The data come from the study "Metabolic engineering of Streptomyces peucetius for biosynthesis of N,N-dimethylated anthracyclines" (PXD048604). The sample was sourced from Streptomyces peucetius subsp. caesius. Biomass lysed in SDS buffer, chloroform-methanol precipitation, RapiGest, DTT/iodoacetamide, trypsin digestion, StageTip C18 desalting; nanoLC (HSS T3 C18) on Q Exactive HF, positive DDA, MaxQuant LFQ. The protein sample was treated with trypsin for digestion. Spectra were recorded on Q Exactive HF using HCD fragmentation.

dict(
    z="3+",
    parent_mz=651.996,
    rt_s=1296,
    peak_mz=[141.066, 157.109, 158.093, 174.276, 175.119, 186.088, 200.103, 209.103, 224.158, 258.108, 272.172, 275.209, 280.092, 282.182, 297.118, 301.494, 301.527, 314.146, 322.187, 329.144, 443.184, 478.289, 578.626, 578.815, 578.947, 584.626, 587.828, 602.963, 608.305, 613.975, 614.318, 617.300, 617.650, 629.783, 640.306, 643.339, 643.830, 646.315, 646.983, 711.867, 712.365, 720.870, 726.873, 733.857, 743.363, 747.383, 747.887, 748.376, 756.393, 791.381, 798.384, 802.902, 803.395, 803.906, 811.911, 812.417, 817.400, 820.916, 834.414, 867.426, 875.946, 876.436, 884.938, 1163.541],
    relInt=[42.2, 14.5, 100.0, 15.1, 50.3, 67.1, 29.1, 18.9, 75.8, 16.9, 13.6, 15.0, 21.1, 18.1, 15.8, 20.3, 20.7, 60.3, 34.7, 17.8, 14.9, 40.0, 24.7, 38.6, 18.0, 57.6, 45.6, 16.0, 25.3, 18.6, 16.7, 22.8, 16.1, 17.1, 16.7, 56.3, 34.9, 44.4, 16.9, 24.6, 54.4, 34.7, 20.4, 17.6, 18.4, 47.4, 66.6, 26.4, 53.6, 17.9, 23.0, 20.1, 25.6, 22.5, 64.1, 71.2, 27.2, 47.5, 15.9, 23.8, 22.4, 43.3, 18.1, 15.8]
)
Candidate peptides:
- NAQEAHEAIRPSGDRFR, high, 99%
Calculated mass: 1952.9565 Da
Cleavages seen: 10 of 16
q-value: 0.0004
Protein match: DNA topoisomerase 1 (topA, A0ABY6I9D3)
Species: Streptomyces peucetius
Observed mass: 1952.966 Da
Residues the ladder does not order: H6-E7, A8-R10, P11-D14
Assigned peaks: 157.109 = y1-H2O, 158.093 = a2, 175.119 = y1, 186.088 = b2, 200.103 = internal AQ, 209.103 = internal AH, 258.108 = internal QE, 297.118 = b3-NH3, 314.146 = b3, 322.187 = y2, 329.144 = internal AQE, 443.184 = b4, 478.289 = y3, 578.815 = y10-H2O++, 587.828 = y10++, 613.975 = y16+++, 643.339 = y11-H2O++, 643.830 = y11-NH3++, 646.315 = p-NH3+++, 711.867 = y12-H2O++, 712.365 = y12-NH3++, 720.870 = y12++, 747.383 = y13-H2O++, 747.887 = y13-NH3++, 756.393 = y13++, 811.911 = y14-H2O++, 812.417 = y14-NH3++, 817.400 = y7-NH3, 820.916 = y14++, 834.414 = y7, 875.946 = y15-H2O++, 876.436 = y15-NH3++, 884.938 = y15++